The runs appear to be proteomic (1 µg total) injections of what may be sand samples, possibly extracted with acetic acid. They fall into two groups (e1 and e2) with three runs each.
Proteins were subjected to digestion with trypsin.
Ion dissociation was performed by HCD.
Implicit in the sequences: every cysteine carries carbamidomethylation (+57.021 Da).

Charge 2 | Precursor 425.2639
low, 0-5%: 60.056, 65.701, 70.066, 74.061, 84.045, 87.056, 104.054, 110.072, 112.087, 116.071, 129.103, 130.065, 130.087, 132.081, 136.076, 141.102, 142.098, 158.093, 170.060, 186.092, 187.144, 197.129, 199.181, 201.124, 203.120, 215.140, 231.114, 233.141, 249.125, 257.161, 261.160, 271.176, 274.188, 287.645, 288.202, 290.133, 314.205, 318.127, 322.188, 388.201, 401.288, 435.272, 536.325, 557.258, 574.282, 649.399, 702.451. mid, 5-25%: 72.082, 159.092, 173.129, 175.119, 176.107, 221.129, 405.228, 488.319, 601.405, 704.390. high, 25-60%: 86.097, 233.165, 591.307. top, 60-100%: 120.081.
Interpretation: SLITLFR
Match confidence: 0.65
Close rivals: TFLSILR, 0.15
Peak assignments under the best match:
175.119 → y1+ +R
322.188 → y2+ +F
435.272 → y3+ +L
536.325 → y4+ +T
649.399 → y5+ +I
201.124 → b2+ +SL
314.205 → b3+ +I
158.093 → y1-NH3+
173.129 → a2+
187.144 → internal-IT-CO
197.129 → internal-IT-H2O
215.140 → internal-IT
233.165 → internal-LF-CO
261.160 → internal-LF
74.061 → imm(T)
86.097 → imm(L/I)
112.087 → imm(R-NH3)
120.081 → imm(F)